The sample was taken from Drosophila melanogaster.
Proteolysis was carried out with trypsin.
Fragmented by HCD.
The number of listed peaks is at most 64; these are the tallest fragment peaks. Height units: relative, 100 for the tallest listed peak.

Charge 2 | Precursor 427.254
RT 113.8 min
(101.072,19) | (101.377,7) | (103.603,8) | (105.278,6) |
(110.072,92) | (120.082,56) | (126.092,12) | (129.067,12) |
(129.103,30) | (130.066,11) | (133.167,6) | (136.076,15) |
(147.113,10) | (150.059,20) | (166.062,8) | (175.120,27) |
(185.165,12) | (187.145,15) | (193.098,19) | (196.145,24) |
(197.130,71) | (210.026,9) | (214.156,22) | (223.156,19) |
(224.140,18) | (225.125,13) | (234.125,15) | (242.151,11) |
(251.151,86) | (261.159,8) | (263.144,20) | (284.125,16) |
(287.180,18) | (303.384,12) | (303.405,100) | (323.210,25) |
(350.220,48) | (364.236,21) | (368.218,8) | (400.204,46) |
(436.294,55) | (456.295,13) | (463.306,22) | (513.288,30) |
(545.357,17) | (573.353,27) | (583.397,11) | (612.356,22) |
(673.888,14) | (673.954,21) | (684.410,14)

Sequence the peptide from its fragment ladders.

A precursor at m/z 427.254 with charge 2+ means a neutral mass of 852.493 Da.

y series, reading in from the C-terminus, initial value water plus a proton (19.018):
y1 150.059: +131.041 = M
y2 263.144: +113.085 = L/I
y3 400.204: +137.060 = H
y4 513.288: +113.084 = L/I
y5 612.356: +99.068 = V
Spacing between the final y ion and MH+: 241.14 = a gap that could be L/I + Q

From these steps alone: [241.14]VLHLM. I and L are not distinguished.

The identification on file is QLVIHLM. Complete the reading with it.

QL accounts for the 241.14 gap (calc. 241.143).
Its calculated mass is 852.489 Da, and the precursor gives 852.493.

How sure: 0.99
Fragment assignments:
immonium H	110.072
b4-H2O+	436.294
int. VIH	350.220
y3+	400.204
y4+	513.288
b5-H2O+	573.353
b3-H2O+	323.210
int. LVIH	463.306
a2+	214.156
y5+	612.356
int. IHL	364.236
y1+	150.059
y2+	263.144
a1+	101.072
b5-H2O++	287.180
b2-H2O+	224.140
b2-NH3+	225.125
b2+	242.151